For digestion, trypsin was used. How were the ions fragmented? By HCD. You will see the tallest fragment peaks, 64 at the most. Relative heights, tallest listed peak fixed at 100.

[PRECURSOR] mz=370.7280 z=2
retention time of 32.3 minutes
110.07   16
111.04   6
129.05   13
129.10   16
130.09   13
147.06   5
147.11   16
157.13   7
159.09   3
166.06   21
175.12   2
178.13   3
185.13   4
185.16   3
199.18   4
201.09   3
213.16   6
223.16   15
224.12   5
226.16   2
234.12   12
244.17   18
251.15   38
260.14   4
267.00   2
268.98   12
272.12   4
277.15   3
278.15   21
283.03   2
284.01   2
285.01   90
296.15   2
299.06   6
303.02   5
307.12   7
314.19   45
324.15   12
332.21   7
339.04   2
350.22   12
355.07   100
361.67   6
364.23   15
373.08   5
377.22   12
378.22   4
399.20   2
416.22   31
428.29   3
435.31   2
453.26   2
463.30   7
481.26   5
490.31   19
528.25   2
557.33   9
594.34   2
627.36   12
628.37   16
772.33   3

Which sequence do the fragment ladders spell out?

The precursor at m/z 370.7280, charge 2+, has a neutral mass of 739.441 Da.

The y-ion series, read from the C-terminus, with a start of 19.018 (water plus a proton):
y1 147.11: +128.09 = K
y2 278.15: +131.04 = M
y3 377.22: +99.07 = V
y4 490.31: +113.09 = L/I
y5 627.36: +137.05 = H
Last y -> MH+ (whole peptide): 113.09 = L/I

b ladder as read from the N-terminus, with a proton (1.007) as the base:
b2 251.15: +250.14 = a gap consistent with H + L/I
b3 364.23: +113.08 = L/I
b4 463.30: +99.07 = V
b5 594.34: +131.04 = M
What is left from the last b ion to MH+ less water: 128.10 = K

So the match is IHIVMK, and its mass works out to 739.441 Da. The masses do not tell L from I, so that choice is not read from the ladders.

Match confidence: firm, 98%
Peak annotations: {"imm. H": 110.07, "y1-H2O": 129.10, "y1-NH3": 130.09, "y1": 147.11, "a2": 223.16, "b2": 251.15, "y2-H2O": 260.14, "y2": 278.15, "y5(2+)": 314.19, "internal HIV": 350.22, "b3": 364.23, "y3": 377.22, "a4": 435.31, "b4": 463.30, "internal HIVM": 481.26, "y4": 490.31, "b5": 594.34, "y5": 627.36}